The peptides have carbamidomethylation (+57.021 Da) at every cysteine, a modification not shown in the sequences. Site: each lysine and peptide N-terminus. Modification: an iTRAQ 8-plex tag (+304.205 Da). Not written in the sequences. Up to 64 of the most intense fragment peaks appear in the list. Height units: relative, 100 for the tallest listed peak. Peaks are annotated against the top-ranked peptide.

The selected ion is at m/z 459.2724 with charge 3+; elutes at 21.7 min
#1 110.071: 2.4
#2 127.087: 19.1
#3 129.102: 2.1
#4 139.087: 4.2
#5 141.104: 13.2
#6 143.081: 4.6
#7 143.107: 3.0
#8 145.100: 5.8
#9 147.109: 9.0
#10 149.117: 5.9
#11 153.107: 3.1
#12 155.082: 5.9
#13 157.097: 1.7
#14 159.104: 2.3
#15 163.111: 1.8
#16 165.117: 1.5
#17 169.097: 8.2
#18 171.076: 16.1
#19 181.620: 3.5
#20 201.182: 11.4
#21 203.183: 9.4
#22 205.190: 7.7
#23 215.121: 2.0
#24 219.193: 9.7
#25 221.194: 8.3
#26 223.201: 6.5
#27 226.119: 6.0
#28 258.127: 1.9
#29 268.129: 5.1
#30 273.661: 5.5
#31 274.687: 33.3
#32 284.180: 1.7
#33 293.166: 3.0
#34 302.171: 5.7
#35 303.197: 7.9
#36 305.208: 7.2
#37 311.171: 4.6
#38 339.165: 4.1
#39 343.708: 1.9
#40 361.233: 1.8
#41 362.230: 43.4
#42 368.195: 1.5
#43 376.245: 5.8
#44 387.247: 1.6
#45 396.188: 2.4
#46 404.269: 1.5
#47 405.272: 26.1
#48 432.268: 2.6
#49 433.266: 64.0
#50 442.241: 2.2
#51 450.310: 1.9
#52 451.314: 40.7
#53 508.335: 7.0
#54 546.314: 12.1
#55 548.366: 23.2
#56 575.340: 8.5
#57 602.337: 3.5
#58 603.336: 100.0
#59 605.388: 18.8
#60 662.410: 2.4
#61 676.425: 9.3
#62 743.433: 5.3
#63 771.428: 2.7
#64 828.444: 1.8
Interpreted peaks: 451.314: y1 +K; 676.425: y4 +PGA; 362.230: b1 +G; 546.314: b3 +SP; 603.336: b4 +G; 575.340: a4; 226.119: PGA internal; 339.165: SPGP internal; 305.208: tag ion
Peptide call: GSPGPPGAK
ID confidence: fairly high
Other candidates: none
PTMs: only the fixed ones; Formula: C47[13C]14H102N16[15N]2O17; Monoisotopic mass: 1374.8081 Da; Measured neutral mass: 1374.795 Da; Order not shown by the fragments: S2-P3, P6-A8

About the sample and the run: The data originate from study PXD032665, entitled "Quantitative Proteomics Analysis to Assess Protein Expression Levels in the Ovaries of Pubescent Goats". In terms of species, the sample is from Capra hircus. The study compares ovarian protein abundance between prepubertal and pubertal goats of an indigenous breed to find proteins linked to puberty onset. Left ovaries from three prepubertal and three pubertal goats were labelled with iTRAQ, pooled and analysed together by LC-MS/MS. Sample conditions: strain: Anhui white goat; material: ovary; itraq mix: prepubertal and pubertal ovaries. The proteins were cleaved with trypsin. For these measurements the instrument was Q Exactive HF.